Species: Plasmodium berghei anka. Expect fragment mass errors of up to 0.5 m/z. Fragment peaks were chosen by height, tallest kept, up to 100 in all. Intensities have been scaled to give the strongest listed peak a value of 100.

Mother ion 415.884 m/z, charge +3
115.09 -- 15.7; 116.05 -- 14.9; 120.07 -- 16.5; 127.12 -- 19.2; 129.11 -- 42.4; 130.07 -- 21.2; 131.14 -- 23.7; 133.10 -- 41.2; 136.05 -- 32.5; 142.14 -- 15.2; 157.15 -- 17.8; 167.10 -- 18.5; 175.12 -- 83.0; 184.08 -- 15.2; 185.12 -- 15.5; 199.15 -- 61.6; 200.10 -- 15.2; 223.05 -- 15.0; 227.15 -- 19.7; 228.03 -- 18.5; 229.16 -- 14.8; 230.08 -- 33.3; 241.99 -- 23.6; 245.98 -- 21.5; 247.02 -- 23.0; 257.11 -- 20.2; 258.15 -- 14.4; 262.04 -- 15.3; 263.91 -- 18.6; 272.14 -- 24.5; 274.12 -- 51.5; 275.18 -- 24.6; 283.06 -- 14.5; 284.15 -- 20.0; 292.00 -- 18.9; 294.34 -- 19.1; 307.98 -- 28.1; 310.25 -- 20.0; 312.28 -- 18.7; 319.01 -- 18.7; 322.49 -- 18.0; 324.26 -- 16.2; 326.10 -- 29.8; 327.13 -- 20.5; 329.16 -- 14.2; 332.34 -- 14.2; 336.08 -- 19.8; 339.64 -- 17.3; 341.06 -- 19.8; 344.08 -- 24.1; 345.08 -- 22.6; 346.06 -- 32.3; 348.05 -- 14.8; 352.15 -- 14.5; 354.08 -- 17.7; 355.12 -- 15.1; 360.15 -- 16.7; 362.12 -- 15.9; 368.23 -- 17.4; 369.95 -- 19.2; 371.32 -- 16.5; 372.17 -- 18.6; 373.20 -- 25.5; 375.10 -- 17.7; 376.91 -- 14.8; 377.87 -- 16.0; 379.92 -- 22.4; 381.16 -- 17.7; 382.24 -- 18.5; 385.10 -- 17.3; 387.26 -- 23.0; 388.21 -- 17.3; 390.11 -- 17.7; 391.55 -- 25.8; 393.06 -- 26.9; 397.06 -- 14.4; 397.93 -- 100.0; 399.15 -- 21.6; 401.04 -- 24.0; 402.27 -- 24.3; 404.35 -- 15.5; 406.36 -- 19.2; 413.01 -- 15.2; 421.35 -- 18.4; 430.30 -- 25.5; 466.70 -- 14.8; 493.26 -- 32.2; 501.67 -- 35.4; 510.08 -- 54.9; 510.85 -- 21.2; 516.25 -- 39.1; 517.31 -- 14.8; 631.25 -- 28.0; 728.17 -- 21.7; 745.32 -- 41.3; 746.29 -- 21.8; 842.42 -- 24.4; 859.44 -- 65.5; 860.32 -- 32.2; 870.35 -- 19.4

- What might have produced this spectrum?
  ILC[+57.0215]NNDNKVR (99%)

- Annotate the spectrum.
  175.12 (y1); 199.15 (a2); 227.15 (b2); 257.11 (y2-NH3); 274.12 (y2); 373.20 (y6²⁺); 402.27 (y3); 430.30 (y7²⁺); 510.08 (y8²⁺); 516.25 (y4); 517.31 (y4 isotope); 631.25 (y5); 745.32 (y6); 746.29 (y6 isotope); 859.44 (y7); 860.32 (y7 isotope)

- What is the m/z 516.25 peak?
  What appears at m/z 516.25 is y4, namely the last 4 residues (NKVR), charge 1+.

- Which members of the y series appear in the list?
  y1, y2, y3, y4, y5, y6, y7 and y8.